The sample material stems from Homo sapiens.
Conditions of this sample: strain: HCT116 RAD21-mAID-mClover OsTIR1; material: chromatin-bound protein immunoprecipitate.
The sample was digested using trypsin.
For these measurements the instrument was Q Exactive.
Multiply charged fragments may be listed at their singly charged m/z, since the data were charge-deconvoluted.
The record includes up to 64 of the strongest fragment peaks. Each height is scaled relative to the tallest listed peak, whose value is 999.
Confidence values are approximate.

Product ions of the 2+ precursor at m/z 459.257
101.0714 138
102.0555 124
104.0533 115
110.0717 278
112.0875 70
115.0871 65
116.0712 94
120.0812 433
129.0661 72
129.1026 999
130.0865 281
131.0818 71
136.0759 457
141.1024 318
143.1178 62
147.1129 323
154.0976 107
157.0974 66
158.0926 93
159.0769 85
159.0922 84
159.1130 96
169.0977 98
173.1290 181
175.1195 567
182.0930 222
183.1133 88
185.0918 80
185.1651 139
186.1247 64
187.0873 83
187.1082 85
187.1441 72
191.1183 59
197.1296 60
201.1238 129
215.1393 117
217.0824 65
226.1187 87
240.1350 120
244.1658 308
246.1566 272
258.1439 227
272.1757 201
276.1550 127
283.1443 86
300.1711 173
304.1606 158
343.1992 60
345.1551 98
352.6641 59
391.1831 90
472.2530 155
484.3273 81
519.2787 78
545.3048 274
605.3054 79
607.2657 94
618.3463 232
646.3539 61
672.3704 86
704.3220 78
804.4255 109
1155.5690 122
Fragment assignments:
129.10 y_1-H2O
147.11 y_1
130.09 y_1-NH3
618.35 y_5
258.14 y_2-H2O
272.18 a_2
300.17 b_2
276.16 y_2
102.06 Imm-E
804.43 y_6
391.18 y_3
159.09 Imm-W
519.28 y_4
Peptide: LWVKDEK (high, 99%)
Modifications: none
Matched intensity: 30%
Backbone bonds with an ion: 6 of 6
Protein: Kinesin-like protein KIF23 (KIF23, Q02241)
Observed mass: 916.499 Da
Stretches of unproven order: none